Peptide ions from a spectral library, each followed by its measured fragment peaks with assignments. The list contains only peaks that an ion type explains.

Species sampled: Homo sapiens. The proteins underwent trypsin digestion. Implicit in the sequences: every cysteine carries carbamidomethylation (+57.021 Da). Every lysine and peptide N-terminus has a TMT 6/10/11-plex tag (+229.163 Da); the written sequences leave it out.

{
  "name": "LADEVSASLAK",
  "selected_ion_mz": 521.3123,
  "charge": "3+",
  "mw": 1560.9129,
  "masses": [159.077,173.129,201.123,230.170,315.260,343.254,376.276,414.291,447.313,529.319,560.397,630.366,647.429,658.361,729.434,757.429,826.451,844.461,915.496,984.520],
  "heights": [50,139,41,356,33,93,608,87,999,426,165,106,165,851,61,276,204,98,31,114],
  "label": ["int(SA)","int(SL-CO)","int(SL)","whole tag","a_1","b_1","y_1","b_2","y_2","b_3","y_3","a_4","y_4","b_4","a_5","b_5","b_6-H2O","b_6","b_7","b_8-H2O"]
}
Match confidence: firm